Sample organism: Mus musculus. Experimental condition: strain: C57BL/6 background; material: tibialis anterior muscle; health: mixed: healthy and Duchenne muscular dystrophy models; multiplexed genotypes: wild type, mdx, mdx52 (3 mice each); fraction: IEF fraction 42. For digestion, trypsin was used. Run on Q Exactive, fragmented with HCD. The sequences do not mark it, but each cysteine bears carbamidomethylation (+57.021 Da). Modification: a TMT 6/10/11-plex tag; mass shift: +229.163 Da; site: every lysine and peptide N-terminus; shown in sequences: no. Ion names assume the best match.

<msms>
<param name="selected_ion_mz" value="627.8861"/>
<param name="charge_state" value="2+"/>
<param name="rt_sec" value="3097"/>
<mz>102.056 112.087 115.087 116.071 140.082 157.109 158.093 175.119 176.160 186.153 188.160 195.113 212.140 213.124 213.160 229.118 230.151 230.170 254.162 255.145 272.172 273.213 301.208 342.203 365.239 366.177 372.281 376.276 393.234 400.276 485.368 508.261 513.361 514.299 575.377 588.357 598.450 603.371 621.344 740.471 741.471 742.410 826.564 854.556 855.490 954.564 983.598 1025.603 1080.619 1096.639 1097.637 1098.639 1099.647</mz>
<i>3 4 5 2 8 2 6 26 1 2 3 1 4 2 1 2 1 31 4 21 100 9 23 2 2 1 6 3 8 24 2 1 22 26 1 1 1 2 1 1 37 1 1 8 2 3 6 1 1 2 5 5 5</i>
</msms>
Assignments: y1 at 175.119; y2 at 272.172; y4 at 514.299; y6 at 742.410; y7 at 855.490; y8 at 954.564; b1 at 301.208; b2 at 400.276; b3 at 513.361; b5 at 741.471; b6 at 854.556; b7 at 983.598; y1-H2O at 157.109; y1-NH3 at 158.093; y2-H2O at 254.162; y2-NH3 at 255.145; a1 at 273.213; a2 at 372.281; a3 at 485.368; a6 at 826.564; int. VL at 213.160; int. LD at 229.118; int. LLD at 342.203; immonium E at 102.056; immonium R-NH3 at 112.087; whole tag at 230.170
Ranking:
1. AVLLDLEPR - 99%
Modifications: only the fixed ones; Elemental formula: C54[13C]4H100N13[15N]O16; Calculated mass: 1253.7546 Da; Bond coverage: 7 of 8; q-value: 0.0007; Residues the ladder does not order: L4-D5